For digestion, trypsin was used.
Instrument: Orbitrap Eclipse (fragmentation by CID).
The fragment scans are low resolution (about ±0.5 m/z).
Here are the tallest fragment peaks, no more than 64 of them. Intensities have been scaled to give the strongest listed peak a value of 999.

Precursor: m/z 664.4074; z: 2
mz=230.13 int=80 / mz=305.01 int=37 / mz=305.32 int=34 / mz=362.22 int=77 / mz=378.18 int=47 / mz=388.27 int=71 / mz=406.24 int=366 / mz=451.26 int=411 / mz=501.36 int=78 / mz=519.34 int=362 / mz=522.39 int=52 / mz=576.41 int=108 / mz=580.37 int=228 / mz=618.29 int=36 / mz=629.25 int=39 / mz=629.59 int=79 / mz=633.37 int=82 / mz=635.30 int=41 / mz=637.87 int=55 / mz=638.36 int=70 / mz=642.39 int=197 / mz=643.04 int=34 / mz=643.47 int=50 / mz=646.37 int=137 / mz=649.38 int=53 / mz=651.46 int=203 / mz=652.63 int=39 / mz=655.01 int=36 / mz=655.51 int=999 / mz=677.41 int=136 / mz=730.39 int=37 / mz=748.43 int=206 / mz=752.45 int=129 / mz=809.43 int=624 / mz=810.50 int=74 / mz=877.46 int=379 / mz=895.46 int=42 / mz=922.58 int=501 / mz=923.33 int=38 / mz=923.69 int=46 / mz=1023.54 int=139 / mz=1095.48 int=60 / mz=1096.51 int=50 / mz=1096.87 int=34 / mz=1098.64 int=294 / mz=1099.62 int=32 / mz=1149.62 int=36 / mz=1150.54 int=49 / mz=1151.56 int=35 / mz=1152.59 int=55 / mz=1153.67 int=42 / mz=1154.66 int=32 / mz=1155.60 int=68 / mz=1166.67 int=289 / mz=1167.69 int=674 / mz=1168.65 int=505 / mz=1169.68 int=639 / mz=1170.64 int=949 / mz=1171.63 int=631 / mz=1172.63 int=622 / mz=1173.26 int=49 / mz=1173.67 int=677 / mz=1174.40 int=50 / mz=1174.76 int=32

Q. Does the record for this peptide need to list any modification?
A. Yes - a TMTpro tag on the N-terminus and a TMTpro tag on K7.

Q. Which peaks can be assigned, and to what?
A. 378.18 is a(1), 406.24 is b(1), 451.26 is y(1), 501.36 is b(2)-H2O, 519.34 is b(2), 576.41 is b(3), 580.37 is y(2), 633.37 is y(3)-H2O, 649.38 is a(4), 651.46 is y(3), 652.63 is y(3) isotope, 655.51 is p-H2O 2+, 677.41 is b(4), 730.39 is b(5)-H2O, 748.43 is b(5), 752.45 is y(4), 809.43 is y(5), 810.50 is y(5) isotope, 877.46 is b(6), 922.58 is y(6)

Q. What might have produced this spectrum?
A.
* (tmtpro)-TIGTAEK(tmtpro)	0.99